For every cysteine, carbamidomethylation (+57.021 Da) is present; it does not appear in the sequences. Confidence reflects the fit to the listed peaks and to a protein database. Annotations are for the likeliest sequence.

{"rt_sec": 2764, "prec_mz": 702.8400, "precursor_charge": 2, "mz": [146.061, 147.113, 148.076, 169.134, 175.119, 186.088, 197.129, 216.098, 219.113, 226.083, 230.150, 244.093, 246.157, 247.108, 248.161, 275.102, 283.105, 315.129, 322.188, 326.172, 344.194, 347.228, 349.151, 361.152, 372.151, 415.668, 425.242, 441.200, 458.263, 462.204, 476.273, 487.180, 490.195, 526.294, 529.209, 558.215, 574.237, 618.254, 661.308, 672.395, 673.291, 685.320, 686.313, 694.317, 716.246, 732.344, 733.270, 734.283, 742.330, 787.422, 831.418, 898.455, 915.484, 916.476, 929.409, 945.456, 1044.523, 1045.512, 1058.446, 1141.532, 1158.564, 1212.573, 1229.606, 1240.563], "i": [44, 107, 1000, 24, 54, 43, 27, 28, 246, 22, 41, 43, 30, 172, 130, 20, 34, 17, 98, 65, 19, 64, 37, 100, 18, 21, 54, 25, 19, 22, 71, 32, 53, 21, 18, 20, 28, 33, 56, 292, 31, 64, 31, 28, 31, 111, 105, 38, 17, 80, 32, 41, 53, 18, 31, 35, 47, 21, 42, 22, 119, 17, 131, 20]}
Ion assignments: 147.113 = y1 +K; 248.161 = y2 +T; 347.228 = y3 +V; 476.273 = y4 +E; 672.395 = y6 +PV; 787.422 = y7 +D; 915.484 = y8 +Q; 1044.523 = y9 +E; 1158.564 = y10 +N; 1229.606 = y11 +A; 247.108 = b2 +(fo)-FA; 361.152 = b3 +N; 490.195 = b4 +E; 618.254 = b5 +Q; 929.409 = b8 +DPV; 1058.446 = b9 +E; 230.150 = y2-H2O; 458.263 = y4-H2O; 898.455 = y8-NH3; 1141.532 = y10-NH3; 1212.573 = y11-NH3; 148.076 = a1; 219.113 = a2; 694.317 = parent-NH3^2+; 169.134 = PV-CO internal; 186.088 = AN internal; 197.129 = PV internal; 216.098 = NE-CO internal; 226.083 = NE-H2O internal; 244.093 = NE internal; 315.129 = ANE internal; 326.172 = PVE internal; 372.151 = NEQ internal; 425.242 = PVEV internal; 441.200 = DPVE internal; 487.180 = NEQD internal
Putative peptide: (fo)-FANEQDPVEVTK (0.85)
Mods: formylation on the N-terminus
Intensity explained: 76%
Cleavages seen: 10 of 11
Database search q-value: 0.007

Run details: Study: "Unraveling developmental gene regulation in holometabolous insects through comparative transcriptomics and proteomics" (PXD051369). Biological source: Bombyx mori. Digestion: trypsin. Measured on Orbitrap Exploris 480 (HCD).